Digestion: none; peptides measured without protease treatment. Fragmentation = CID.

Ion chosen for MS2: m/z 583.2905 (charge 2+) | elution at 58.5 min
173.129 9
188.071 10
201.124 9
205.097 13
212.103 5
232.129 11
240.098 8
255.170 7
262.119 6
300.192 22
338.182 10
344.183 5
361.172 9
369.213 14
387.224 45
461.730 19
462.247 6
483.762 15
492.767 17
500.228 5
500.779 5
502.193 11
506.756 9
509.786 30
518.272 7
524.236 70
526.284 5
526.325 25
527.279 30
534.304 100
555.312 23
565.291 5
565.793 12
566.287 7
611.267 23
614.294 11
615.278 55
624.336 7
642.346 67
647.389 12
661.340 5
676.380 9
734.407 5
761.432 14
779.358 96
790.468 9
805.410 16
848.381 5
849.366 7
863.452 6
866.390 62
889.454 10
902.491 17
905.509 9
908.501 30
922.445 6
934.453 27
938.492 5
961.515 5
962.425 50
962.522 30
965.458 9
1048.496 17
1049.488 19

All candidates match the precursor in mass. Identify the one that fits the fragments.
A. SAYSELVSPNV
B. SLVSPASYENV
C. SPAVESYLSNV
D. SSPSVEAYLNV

Best fit: B

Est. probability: 99%
Fragment annotation: y7 = 779.358; y4 = 524.236; b7 = 642.346; y8 = 866.390; b4 = 387.224; b9 = 934.453; b6 = 555.312; y5 = 611.267; b3 = 300.192; b10 = 1048.496; b8 = 805.410; b4-H2O = 369.213; y2 = 232.129; y9 = 965.458; b2 = 201.124; y3 = 361.172; a2 = 173.129; y8-NH3 = 849.366; b7-H2O = 624.336; y8-H2O = 848.381